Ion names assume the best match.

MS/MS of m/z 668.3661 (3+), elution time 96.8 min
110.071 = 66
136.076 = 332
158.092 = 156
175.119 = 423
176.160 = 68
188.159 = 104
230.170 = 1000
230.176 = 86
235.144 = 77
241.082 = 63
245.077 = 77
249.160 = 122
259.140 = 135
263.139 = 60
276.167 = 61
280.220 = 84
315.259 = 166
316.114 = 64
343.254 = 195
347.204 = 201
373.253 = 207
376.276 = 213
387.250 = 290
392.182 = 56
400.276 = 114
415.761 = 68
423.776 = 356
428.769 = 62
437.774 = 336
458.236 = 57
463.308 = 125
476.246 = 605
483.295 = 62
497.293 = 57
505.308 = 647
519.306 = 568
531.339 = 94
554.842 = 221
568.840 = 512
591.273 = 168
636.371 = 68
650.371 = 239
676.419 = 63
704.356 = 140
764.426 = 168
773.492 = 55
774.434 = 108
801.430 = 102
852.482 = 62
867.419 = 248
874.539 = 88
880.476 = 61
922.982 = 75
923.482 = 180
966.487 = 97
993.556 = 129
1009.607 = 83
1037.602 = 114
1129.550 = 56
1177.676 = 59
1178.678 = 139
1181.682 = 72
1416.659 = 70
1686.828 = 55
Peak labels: Y immonium (136.076), y1-NH3 (158.092), y1 (175.119), tag ion (230.170), internal YV-CO (235.144), internal DE (245.077), y2-NH3 (259.140), internal YV (263.139), y2 (276.167), internal DEA (316.114), y3 (347.204), b3^2 (387.250), internal YID (392.182), b4-H2O^2 (428.769), b4^2 (437.774), y4-H2O (458.236), y4 (476.246), b5^2 (519.306), b6^2 (568.840), y5 (591.273), b7^2 (650.371), y6 (704.356), b9^2 (764.426), b3 (773.492), y7 (867.419), b4 (874.539), y8 (966.487), a5 (1009.607), b5 (1037.602), y9 (1129.550), y12 (1416.659)
Leading candidate: [TMT6plex]-K[TMT6plex]GETYVYIDEATR - very strong
Modified residues: a TMT 6/10/11-plex tag on the N-terminus and a TMT 6/10/11-plex tag on K1 | Elemental formula: C84[13C]8H145N19[15N]2O28 | Theoretical neutral mass: 2002.0777 Da | Share of listed intensity explained: 61% | Bond coverage: 11 of 12 | Residues the ladder does not order: G2-E3

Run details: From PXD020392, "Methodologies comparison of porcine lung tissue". Species: Sus scrofa domesticus. Experimental condition: material: lung tissue; tmt mix: control and hydrogen sulfide inhalation lung samples; fraction: fraction 4. The sample was digested using trypsin. The measurements used Orbitrap Fusion Lumos as the mass spectrometer and HCD for fragmentation.